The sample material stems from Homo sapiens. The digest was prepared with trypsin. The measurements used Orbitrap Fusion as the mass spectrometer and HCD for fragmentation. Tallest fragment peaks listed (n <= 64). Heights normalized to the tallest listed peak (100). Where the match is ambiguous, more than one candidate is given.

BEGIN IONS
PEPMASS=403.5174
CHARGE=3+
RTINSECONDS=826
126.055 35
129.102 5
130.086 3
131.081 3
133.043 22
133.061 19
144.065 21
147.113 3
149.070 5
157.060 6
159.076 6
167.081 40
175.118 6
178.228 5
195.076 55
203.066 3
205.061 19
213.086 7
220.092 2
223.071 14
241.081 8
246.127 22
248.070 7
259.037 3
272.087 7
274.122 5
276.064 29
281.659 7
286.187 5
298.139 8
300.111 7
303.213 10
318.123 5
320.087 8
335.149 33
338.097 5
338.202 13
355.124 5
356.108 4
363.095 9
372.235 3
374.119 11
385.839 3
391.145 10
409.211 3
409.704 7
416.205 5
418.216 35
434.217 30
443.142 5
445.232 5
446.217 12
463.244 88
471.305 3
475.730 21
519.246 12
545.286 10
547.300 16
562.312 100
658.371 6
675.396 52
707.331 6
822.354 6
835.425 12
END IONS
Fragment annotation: y1 +K = 147.11, y2 +R = 303.21, y3 +C[Carbamidomethyl] = 463.24, y4 +V = 562.31, y4++ = 281.66, y5 +L = 675.40, y5++ = 338.20, y6 +C[Carbamidomethyl] = 835.43, y6++ = 418.22, y7++ +D = 475.73, y8++ +S = 519.25, b3 +[Acetyl]-ESD = 374.12, y1-H2O = 129.10, y1-NH3 = 130.09, y2-NH3 = 286.19, y3-H2O = 445.23, y3-NH3 = 446.22, y4-NH3 = 545.29, y5-NH3 = 658.37, y6-NH3++ = 409.70, b2-H2O = 241.08, b3-H2O = 356.11, a1 = 144.07, int(SD) = 203.07, int(C[Carbamidomethyl]L-CO) = 246.13, int(DC[Carbamidomethyl]-CO) = 248.07, int(C[Carbamidomethyl]L) = 274.12, int(DC[Carbamidomethyl]) = 276.06, int(SDC[Carbamidomethyl]) = 363.10, int(VC[Carbamidomethyl]R) = 416.21, Imm-C(cam) = 133.04
Best candidate: [Acetyl]-ESDC[Carbamidomethyl]LVC[Carbamidomethyl]RK - very likely
Intensity explained: 59% | Backbone bonds with an ion: 8 of 8 | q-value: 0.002 | Taxon: Homo sapiens | Order not fixed by the main ion series: none